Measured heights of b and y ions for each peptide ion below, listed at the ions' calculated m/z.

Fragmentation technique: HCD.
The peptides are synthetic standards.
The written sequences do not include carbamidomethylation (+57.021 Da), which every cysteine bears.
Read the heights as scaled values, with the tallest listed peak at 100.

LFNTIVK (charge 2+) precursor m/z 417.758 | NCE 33
147.11|57 <y1>
246.18|74 <y2>
261.16|16 <b2>
359.27|27 <y3>
375.20|5 <b3>
460.31|28 <y4>
476.25|19 <b4>
574.36|100 <y5>
721.42|95 <y6>

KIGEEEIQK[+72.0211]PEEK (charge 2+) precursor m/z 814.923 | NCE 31
147.11|54 <y1>
242.19|18 <b2>
276.16|32 <y2>
299.21|6 <b3>
405.20|8 <y3>
428.25|12 <b4>
464.24|2 <b8(2+)>
502.25|100 <y4>
557.29|3 <b5>
677.35|1 <b11(2+)>
686.34|10 <b6>
694.33|1 <y11(2+)>
702.37|28 <y5>
741.87|1 <b12(2+)>
750.88|1 <y12(2+)>
799.42|23 <b7>
830.43|18 <y6>
927.48|16 <b8>
943.51|12 <y7>
1072.55|11 <y8>
1127.59|23 <b9>
1224.65|1 <b10>
1330.64|8 <y10>
1353.69|8 <b11>
1387.66|31 <y11>
1482.73|2 <b12>
1500.74|8 <y12>

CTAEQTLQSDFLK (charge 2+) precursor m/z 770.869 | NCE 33
147.11|54 <y1>
260.20|25 <y2>
262.09|93 <b2>
333.12|68 <b3>
407.27|34 <y3>
462.17|36 <b4>
522.29|24 <y4>
590.22|8 <b5>
609.32|76 <y5>
691.27|6 <b6>
737.38|55 <y6>
850.47|62 <y7>
951.51|100 <y8>
1079.57|58 <y9>
1208.62|63 <y10>
1279.65|93 <y11>
1380.70|10 <y12>

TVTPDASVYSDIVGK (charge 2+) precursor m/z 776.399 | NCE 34
147.11|30 <y1>
201.12|100 <b2>
204.13|31 <y2>
302.17|24 <b3>
303.20|21 <y3>
416.29|10 <y4>
531.31|7 <y5>
618.35|24 <y6>
625.82|22 <y12(2+)>
676.34|9 <y13(2+)>
781.41|48 <y7>
880.48|20 <y8>
967.51|29 <y9>
1038.55|28 <y10>
1153.57|26 <y11>
1250.63|53 <y12>
1351.67|10 <y13>

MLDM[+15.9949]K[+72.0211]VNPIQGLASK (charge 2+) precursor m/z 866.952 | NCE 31
147.11|100 <y1>
234.14|36 <y2>
245.13|14 <b2>
305.18|34 <y3>
360.16|49 <b3>
407.25|5 <y8(2+)>
475.29|44 <y5>
507.19|19 <b4>
509.24|6 <b8(2+)>
603.35|29 <y6>
658.32|8 <b11(2+)>
687.38|16 <y12(2+)>
707.31|9 <b5>
716.43|6 <y7>
801.43|4 <y14(2+)>
813.48|56 <y8>
927.53|82 <y9>
1026.59|21 <y10>
1130.56|10 <b9>
1226.71|7 <y11>
1315.64|7 <b11>
1373.75|6 <y12>

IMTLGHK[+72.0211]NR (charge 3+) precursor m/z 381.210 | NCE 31
175.12|30 <y1>
245.13|9 <b2>
289.16|11 <y2>
313.67|28 <y4(2+)>
342.18|51 <y5(2+)>
398.72|32 <y6(2+)>
427.23|3 <b7(2+)>
449.25|100 <y7(2+)>
514.77|50 <y8(2+)>
626.34|16 <y4>
653.34|1 <b6>
683.36|68 <y5>
796.44|20 <y6>
853.46|1 <b7>
897.49|4 <y7>

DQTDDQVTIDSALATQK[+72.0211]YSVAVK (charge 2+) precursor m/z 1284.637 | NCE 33
147.11|25 <y1>
244.09|100 <b2>
317.22|56 <y3>
345.14|38 <b3>
416.29|20 <y4>
460.17|60 <b4>
503.32|37 <y5>
575.19|40 <b5>
666.38|41 <y6>
703.25|35 <b6>
802.32|53 <b7>
866.50|35 <y7>
903.37|24 <b8>
1095.60|80 <y9>
1166.64|83 <y10>
1279.73|33 <y11>
1437.79|32 <y13>
1552.82|71 <y14>
1766.95|69 <y16>

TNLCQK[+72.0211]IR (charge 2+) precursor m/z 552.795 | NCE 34
175.12|42 <y1>
216.10|100 <b2>
288.20|22 <y2>
308.69|1 <y4(2+)>
329.18|33 <b3>
488.32|36 <y3>
489.21|1 <b4>
616.38|84 <y4>

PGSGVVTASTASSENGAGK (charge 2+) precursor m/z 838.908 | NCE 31
147.11|9 <y1>
155.08|23 <b2>
204.13|19 <y2>
242.11|20 <b3>
275.17|11 <y3>
299.14|38 <b4>
332.19|9 <y4>
398.20|100 <b5>
446.24|18 <y5>
497.27|35 <b6>
504.73|1 <y11(2+)>
575.28|6 <y6>
598.32|11 <b7>
662.31|16 <y7>
669.36|6 <b8>
689.84|2 <y15(2+)>
749.34|16 <y8>
756.39|7 <b9>
790.38|1 <y18(2+)>
820.38|30 <y9>
857.44|2 <b10>
921.43|21 <y10>
928.47|1 <b11>
1008.46|53 <y11>
1015.51|1 <b12>
1079.50|42 <y12>
1102.54|1 <b13>
1180.54|73 <y13>
1231.58|1 <b14>
1279.61|44 <y14>
1345.62|3 <b15>
1378.68|6 <y15>
1435.70|9 <y16>
1522.73|5 <y17>
1579.76|2 <y18>

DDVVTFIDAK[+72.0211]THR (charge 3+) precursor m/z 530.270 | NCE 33
175.12|22 <y1>
231.06|44 <b2>
312.18|8 <y2>
330.13|29 <b3>
342.69|8 <y5(2+)>
400.21|10 <y6(2+)>
413.23|16 <y3>
429.20|2 <b4>
456.75|20 <y7(2+)>
580.81|30 <y9(2+)>
613.34|15 <y4>
630.34|12 <y10(2+)>
679.88|2 <y11(2+)>
684.38|37 <y5>
799.41|100 <y6>
912.49|58 <y7>
1059.56|33 <y8>
1160.61|17 <y9>

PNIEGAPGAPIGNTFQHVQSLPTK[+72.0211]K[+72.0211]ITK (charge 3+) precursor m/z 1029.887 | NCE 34
147.11|16 <y1>
212.10|100 <b2>
248.16|10 <y2>
325.19|21 <b3>
361.24|7 <y3>
454.23|10 <b4>
511.25|6 <b5>
561.36|10 <y4>
582.29|6 <b6>
761.48|8 <y5>
959.58|33 <y7>
1072.66|7 <y8>
1141.13|6 <y19(2+)>
1159.69|6 <y9>
1253.69|16 <y22(2+)>
1287.75|7 <y10>
1386.82|7 <y11>
1523.88|5 <y12>

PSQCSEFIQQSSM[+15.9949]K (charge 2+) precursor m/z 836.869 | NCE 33
147.11|58 <y1>
185.09|55 <b2>
294.15|44 <y2>
313.15|76 <b3>
381.18|43 <y3>
468.21|76 <y4>
596.27|61 <y5>
724.33|100 <y6>
984.48|93 <y8>
1113.52|23 <y9>
1200.56|83 <y10>

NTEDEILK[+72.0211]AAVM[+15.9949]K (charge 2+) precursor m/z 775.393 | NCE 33
147.11|47 <y1>
216.10|69 <b2>
294.15|65 <y2>
393.22|38 <y3>
460.17|22 <b4>
464.25|34 <y4>
535.29|79 <y5>
589.21|25 <b5>
702.29|16 <b6>
735.41|56 <y6>
848.49|100 <y7>
961.58|36 <y8>
1205.64|28 <y10>
1334.69|20 <y11>

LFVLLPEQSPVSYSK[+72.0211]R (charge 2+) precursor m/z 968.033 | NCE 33
175.12|4 <y1>
261.16|32 <b2>
360.23|45 <b3>
462.27|2 <y3>
473.31|13 <b4>
586.40|1 <b5>
625.33|2 <y4>
675.34|5 <y11(2+)>
712.36|4 <y5>
731.88|2 <y12(2+)>
811.43|1 <y6>
908.48|15 <y7>
995.52|9 <y8>
1123.57|8 <y9>
1252.62|4 <y10>
1349.67|100 <y11>
1462.75|10 <y12>
1575.84|3 <y13>
1674.91|1 <y14>